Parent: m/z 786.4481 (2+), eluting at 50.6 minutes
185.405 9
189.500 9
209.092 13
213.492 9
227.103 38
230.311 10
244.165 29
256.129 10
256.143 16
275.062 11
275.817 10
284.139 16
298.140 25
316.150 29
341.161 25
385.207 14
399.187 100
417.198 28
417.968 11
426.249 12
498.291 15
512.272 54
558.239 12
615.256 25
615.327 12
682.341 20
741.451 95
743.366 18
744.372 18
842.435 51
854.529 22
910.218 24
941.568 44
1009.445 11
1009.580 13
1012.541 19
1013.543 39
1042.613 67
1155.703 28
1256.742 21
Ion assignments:
- y2, 244.17
- y7, 741.45
- y8, 854.53
- y9, 941.57
- y10, 1042.61
- y11, 1155.70
- y12, 1256.74
- b3, 316.15
- b4, 417.20
- b2-H2O, 227.10
- b3-H2O, 298.14
- b4-H2O, 399.19
- b5-H2O, 512.27
- int PLSS, 385.21
- int PLSSL, 498.29
Best hit: (ac)-TTATLTSIPLSSLPK (very high, 99%)
PTMs: acetylation on the N-terminus | Theoretical neutral mass: 1570.8818 Da | Precursor mass error: -0.1 ppm | Cleavages seen: 7 of 14 | Species: Chaetomium thermophilum | Order taken from the database: T1-A3, P9-L13, P14-K15

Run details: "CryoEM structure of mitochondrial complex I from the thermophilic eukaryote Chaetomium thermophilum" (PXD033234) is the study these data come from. organism=Thermochaetoides thermophila. Recorded for this sample: material: purified mitochondrial complex I. Proteolysis was carried out with trypsin. For these measurements the instrument was Orbitrap Fusion Lumos and fragmentation was done by HCD.